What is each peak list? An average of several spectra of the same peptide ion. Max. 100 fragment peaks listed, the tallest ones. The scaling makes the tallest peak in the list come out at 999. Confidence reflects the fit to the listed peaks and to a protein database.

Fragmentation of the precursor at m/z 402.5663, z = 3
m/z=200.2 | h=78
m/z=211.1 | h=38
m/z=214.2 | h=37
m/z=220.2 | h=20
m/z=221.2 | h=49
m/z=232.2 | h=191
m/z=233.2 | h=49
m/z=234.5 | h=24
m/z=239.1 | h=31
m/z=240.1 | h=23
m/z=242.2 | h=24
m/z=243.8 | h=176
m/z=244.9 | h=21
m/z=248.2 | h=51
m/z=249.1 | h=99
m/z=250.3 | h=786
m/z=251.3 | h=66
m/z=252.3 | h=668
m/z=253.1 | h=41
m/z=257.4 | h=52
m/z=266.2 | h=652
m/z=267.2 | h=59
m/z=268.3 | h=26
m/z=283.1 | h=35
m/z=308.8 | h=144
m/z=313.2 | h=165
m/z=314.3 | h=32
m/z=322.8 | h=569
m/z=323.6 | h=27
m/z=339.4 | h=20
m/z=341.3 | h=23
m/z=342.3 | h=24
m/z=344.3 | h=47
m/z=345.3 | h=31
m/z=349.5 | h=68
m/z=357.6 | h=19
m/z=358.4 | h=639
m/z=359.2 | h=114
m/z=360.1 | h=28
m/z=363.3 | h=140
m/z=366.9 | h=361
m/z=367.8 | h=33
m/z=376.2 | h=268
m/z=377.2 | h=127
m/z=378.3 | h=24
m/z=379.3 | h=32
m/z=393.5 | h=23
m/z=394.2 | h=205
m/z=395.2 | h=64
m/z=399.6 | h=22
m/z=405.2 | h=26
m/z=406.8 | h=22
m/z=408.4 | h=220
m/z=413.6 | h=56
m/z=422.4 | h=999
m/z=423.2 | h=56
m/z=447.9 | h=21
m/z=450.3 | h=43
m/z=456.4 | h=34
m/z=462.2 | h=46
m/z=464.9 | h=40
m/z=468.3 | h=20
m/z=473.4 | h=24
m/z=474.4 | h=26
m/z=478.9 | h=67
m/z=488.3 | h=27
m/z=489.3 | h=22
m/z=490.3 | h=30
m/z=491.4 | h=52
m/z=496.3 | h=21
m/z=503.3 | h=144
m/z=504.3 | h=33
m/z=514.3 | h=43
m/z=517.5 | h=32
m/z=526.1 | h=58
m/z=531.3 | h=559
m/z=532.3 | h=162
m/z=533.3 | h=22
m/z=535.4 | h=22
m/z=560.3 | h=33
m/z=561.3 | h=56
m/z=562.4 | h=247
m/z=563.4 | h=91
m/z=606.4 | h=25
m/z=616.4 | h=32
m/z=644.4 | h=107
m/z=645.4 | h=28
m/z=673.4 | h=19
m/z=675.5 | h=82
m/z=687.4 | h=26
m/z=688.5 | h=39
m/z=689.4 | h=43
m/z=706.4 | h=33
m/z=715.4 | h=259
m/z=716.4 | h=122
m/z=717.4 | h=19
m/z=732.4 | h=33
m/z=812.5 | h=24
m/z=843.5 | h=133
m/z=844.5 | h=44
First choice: HQQHLAQL[Label:13C(6)]PK (0.99)
Chemical formula: C47[13C]6H86N18O14
Theoretical neutral mass: 1204.6772 Da
Share of listed intensity explained: 52%
Source protein: CDP-diacylglycerol--serine O-phosphatidyltransferase PssA (pssA, P23830)
Position in protein: 10-19
Protein's organism: Escherichia coli
Assignments: 422.4 (b7++), 266.2 (b2 or b4++), 358.4 (b6++), 322.8 (b5++), 531.3 (b4), 376.2 (b3-H2O), 715.4 (b6), 562.4 (y5), 394.2 (b3), 532.3 (b4 isotope), 503.3 (a4), 363.3 (y3), 843.5 (b7), 716.4 (b6 isotope), 644.4 (b5), 249.1 (b2-NH3), 563.4 (y5 isotope), 675.5 (y6), 395.2 (b3 isotope), 491.4 (y4), 248.2 (b2-H2O), 844.5 (b7 isotope), 645.4 (b5 isotope), 812.5 (y7)

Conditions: The sample was sourced from Escherichia coli. Fragmentation = HCD. The fragment scans are low resolution (about ±0.5 m/z).